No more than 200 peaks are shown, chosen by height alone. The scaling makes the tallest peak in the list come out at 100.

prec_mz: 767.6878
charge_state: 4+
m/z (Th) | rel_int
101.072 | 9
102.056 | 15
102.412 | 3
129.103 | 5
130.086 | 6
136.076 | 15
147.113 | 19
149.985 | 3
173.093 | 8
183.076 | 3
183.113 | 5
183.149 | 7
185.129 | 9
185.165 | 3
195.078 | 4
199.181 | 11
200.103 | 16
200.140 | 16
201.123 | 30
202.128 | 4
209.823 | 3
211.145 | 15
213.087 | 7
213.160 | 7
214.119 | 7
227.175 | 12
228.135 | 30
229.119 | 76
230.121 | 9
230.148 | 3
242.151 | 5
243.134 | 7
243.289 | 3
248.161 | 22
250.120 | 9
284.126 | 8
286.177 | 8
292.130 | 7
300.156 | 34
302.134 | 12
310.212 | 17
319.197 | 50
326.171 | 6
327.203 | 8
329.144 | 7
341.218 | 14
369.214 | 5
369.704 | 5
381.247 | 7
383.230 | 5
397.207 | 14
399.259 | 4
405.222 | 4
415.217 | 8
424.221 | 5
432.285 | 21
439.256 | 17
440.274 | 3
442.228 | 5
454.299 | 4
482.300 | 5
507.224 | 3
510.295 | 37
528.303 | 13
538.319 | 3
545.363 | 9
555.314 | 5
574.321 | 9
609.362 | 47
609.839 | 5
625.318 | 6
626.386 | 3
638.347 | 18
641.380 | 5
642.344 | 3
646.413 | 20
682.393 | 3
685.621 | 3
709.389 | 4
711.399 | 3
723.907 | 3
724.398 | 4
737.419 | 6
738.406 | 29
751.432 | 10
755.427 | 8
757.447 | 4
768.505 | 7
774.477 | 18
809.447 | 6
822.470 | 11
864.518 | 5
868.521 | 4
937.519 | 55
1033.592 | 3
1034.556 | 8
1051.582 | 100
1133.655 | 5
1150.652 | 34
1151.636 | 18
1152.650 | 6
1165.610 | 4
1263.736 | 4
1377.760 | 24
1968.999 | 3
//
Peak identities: Imm-Q (101.072); Imm-E (102.056); y(1)-H2O (129.103); y(1)-NH3 (130.086); Imm-Y (136.076); y(1) (147.113); internal-TA (173.093); internal-PL-CO (183.149); internal-AL (185.129); internal-LV-CO (185.165); internal-LI-CO (199.181); internal-AQ (200.103); internal-LN-CO (200.140); a(2) (201.123); a(2) isotope (202.128); internal-PL (211.145); internal-LV (213.160); internal-VN (214.119); internal-LI (227.175); internal-LN (228.135); b(2) (229.119); b(2) isotope (230.121); y(2)-H2O (230.148); internal-QL (242.151); internal-IE (243.134); y(2) (248.161); internal-ETA-H2O (284.126); internal-TAL (286.177); internal-YQ (292.130); b(3) (300.156); internal-ETA (302.134); internal-PLV (310.212); y(3) (319.197); internal-NIV (327.203); internal-EAQ (329.144); internal-LLN (341.218); a(4) (369.214); internal-APLV (381.247); b(4) (397.207); internal-TALL (399.259); internal-IETA (415.217); y(4) (432.285); internal-PLVE (439.256); internal-EAQL (442.228); a(5) (482.300); internal-NYQT (507.224); b(5) (510.295); y(5) (545.363); b(6) (609.362); y(6) (646.413); y(13)-NH3²⁺ (737.419); b(7) (738.406); y(7)-NH3 (757.447); y(7) (774.477); b(8) (809.447); y(9)-NH3 (1034.556); y(9) (1051.582); y(10) (1150.652); y(11) (1263.736); y(12) (1377.760)
Putative IDs: {"VEAPLVEAQLIETALLNIVNYQTLIATK": "near certain, 99%"}
Modified residues: none; Calculated mass: 3066.7217 Da; Intensity explained: 76%; Backbone bonds with an ion: 18 of 27; Species: Bacillus subtilis; Observed mass: 3066.722 Da

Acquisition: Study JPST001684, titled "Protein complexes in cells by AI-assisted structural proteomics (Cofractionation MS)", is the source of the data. Source species: Bacillus subtilis subsp. subtilis str. 168. Proteins were cut into peptides with trypsin. For these measurements the instrument was Q Exactive.